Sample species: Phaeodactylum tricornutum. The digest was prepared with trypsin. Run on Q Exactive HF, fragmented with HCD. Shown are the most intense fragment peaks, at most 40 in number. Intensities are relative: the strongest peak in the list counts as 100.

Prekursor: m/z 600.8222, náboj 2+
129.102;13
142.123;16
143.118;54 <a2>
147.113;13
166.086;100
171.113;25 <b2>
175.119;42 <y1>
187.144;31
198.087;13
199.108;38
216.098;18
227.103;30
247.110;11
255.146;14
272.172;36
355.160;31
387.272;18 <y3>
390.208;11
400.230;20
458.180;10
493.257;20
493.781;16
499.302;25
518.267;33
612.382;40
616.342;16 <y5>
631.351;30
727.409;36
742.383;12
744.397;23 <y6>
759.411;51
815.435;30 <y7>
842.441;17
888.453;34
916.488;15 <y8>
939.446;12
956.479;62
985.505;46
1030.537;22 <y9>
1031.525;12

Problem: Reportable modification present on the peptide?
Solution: Modifications to report: none.

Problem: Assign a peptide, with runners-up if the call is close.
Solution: AVNTAQNDVLR (confidence 0.98)
Probably mixed in: VM[Oxidation]NDDLVQPR/2 at m/z 601.80, with b2 247.110, y2 272.172, y3 400.230, y4 499.302, y5 612.382, y6 727.409, y7 842.441, y8 956.479